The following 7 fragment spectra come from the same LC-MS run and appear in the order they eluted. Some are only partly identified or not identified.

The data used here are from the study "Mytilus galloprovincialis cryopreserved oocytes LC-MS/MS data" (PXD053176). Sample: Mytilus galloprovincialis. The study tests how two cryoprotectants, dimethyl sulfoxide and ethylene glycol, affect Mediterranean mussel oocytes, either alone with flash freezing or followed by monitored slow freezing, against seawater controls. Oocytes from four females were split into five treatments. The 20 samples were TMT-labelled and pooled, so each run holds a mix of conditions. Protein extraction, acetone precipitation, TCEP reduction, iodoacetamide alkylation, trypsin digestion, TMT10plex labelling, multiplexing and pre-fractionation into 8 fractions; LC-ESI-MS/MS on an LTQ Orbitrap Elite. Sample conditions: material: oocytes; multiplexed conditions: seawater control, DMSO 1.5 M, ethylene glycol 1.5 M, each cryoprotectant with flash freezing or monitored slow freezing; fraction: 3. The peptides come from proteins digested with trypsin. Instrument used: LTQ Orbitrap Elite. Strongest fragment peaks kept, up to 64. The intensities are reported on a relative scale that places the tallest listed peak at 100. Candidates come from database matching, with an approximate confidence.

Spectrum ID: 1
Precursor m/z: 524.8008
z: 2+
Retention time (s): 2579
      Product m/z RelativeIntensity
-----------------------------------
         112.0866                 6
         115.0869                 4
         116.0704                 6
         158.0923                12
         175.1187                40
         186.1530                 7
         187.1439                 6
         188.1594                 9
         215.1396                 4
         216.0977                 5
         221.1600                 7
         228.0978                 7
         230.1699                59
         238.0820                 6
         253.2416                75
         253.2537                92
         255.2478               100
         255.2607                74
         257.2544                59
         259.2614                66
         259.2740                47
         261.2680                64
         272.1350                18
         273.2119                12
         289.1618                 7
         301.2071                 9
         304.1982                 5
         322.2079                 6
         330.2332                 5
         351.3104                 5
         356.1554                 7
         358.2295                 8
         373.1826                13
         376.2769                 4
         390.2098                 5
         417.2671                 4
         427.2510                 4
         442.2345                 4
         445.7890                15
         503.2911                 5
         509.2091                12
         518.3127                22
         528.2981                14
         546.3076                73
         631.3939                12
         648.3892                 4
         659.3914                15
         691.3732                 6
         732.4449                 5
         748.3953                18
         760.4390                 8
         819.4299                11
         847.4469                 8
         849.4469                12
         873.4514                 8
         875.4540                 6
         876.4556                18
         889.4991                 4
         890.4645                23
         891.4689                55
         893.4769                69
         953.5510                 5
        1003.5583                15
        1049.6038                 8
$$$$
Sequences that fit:
* [TMT6plex]-AGSTITNR | fairly high, 90%
Modifications: a TMT 6/10/11-plex tag on the N-terminus
Precursor error: -0.5 ppm
Explained intensity: 29%
Bond coverage: 6 of 7
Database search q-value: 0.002
From protein: Nuclear pore complex protein Nup210 (MGAL_10B008439, A0A8B6F7I0)
Fragment ions: 175.12 [y1], 289.16 [y2], 390.21 [y3], 503.29 [y4], 691.37 [y6], 748.40 [y7], 301.21 [b1], 358.23 [b2], 546.31 [b4], 659.39 [b5], 760.44 [b6], 158.09 [y1-NH3], 272.14 [y2-NH3], 373.18 [y3-NH3], 427.25 [b3-H2O], 528.30 [b4-H2O], 273.21 [a1], 330.23 [a2], 417.27 [a3], 518.31 [a4], 631.39 [a5], 732.44 [a6], 112.09 [immonium R-NH3], 230.17 [tag ion]

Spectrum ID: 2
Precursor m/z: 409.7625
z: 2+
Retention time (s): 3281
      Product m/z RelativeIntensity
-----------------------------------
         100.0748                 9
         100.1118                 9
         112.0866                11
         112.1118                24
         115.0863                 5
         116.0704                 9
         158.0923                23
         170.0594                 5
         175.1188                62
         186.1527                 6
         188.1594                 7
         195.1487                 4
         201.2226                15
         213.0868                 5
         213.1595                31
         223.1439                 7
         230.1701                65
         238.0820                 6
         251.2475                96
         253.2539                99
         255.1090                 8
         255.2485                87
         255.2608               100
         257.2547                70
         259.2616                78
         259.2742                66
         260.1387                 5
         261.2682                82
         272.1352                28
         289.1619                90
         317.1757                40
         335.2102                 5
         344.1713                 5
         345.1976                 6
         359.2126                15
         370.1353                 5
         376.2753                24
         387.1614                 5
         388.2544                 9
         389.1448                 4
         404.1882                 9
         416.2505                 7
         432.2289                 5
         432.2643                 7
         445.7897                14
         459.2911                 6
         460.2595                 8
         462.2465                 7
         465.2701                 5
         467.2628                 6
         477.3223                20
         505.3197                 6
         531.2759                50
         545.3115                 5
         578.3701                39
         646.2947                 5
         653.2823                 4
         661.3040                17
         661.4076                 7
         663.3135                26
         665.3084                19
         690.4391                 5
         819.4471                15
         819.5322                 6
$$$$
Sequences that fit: none found

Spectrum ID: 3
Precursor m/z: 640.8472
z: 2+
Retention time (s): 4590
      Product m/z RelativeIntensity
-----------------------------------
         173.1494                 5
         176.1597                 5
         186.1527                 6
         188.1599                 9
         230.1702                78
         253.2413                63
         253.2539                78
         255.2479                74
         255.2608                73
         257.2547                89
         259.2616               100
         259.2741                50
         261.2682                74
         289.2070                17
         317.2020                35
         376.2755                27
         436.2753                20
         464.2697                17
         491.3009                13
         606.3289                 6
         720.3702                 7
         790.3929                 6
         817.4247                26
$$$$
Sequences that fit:
* [TMT6plex]-SFPNDDK[TMT6plex] | fairly high, 95%
Modifications: a TMT 6/10/11-plex tag on the N-terminus and a TMT 6/10/11-plex tag on K7
Precursor error: -1.2 ppm
Explained intensity: 29%
Bond coverage: 6 of 6
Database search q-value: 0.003
From protein: Large subunit ribosomal protein L3e (MGAL_10B086701, A0A8B6D622)
Fragment ions: 376.28 [y1], 491.30 [y2], 606.33 [y3], 720.37 [y4], 817.42 [y5], 317.20 [b1], 464.27 [b2], 790.39 [b5], 289.21 [a1], 436.28 [a2], 230.17 [tag ion]

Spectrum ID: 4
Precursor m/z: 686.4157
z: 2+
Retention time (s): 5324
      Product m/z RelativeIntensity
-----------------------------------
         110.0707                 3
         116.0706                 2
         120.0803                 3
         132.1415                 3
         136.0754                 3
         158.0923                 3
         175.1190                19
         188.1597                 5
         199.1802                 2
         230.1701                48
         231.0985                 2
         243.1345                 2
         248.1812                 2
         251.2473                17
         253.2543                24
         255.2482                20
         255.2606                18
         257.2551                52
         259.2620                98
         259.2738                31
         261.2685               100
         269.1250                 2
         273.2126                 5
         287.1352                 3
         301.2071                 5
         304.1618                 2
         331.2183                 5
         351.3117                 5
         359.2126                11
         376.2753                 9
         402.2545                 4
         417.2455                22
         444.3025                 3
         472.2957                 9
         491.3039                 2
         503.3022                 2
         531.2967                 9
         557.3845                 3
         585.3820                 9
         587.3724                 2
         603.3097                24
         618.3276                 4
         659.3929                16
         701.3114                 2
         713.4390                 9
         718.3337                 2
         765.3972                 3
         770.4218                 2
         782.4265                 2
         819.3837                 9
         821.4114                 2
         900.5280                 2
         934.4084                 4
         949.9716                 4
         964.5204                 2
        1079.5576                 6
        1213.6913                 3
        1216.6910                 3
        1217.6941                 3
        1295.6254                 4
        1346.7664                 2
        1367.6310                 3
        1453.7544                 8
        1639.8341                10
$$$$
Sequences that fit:
* [TMT6plex]-EIIQPADK[TMT6plex] | medium, 65%
* something unlisted | very low, 35%
Fragment ions: 376.28 [y1], 491.30 [y2], 659.39 [y4], 900.53 [y6], 359.21 [b1], 472.30 [b2], 585.38 [b3], 713.44 [b4], 770.42 [y5-NH3], 331.22 [a1], 444.30 [a2], 557.38 [a3], 230.17 [tag ion]

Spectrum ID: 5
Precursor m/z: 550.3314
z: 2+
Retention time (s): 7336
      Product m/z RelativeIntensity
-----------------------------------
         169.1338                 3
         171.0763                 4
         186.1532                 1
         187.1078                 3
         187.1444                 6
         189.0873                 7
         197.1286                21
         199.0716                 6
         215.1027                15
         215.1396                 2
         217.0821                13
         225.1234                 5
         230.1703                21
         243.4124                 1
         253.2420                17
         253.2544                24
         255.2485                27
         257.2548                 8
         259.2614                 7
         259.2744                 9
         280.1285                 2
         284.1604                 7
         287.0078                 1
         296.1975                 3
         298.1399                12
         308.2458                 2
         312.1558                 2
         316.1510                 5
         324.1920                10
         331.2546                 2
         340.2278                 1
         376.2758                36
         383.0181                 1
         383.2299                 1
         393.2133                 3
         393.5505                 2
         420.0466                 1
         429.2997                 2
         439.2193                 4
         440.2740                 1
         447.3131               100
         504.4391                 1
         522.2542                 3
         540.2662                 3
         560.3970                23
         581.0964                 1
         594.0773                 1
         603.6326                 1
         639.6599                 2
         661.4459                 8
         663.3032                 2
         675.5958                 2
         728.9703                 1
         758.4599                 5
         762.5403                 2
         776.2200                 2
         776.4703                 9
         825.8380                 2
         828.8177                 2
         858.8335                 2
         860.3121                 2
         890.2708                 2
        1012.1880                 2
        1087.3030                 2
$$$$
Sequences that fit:
* [Acetyl]-IPASELAK[TMT6plex] | very low, 25%
* something unlisted | medium, 75%
Fragment ions: 376.28 [y1], 447.31 [y2], 560.40 [y3], 776.47 [y5], 324.19 [b3], 540.27 [b5], 429.30 [y2-H2O], 758.46 [y5-H2O], 393.21 [b4-H2O], 522.25 [b5-H2O], 296.20 [a3], 189.09 [int SE-CO], 199.07 [int SE-H2O], 217.08 [int SE], 230.17 [tag ion]

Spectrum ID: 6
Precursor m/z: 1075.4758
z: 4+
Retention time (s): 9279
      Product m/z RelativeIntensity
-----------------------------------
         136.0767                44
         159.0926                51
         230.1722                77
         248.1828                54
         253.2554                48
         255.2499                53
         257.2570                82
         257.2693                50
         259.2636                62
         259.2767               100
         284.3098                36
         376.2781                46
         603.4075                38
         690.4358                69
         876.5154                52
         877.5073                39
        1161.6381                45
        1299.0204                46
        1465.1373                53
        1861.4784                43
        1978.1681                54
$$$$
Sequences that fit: no confident match

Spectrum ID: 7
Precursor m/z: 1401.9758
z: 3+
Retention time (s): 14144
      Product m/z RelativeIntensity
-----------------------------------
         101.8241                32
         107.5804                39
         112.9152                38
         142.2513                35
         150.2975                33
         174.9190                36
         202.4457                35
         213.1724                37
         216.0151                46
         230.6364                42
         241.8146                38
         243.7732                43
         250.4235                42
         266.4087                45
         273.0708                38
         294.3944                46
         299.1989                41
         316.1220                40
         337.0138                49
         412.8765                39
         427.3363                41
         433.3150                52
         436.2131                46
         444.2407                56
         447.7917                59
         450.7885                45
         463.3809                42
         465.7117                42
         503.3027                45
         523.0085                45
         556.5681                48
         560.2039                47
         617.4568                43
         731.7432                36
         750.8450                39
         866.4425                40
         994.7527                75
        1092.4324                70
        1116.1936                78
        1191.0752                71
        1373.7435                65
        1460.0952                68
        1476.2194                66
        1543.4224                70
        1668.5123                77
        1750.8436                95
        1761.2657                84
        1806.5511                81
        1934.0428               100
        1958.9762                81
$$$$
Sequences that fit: unassigned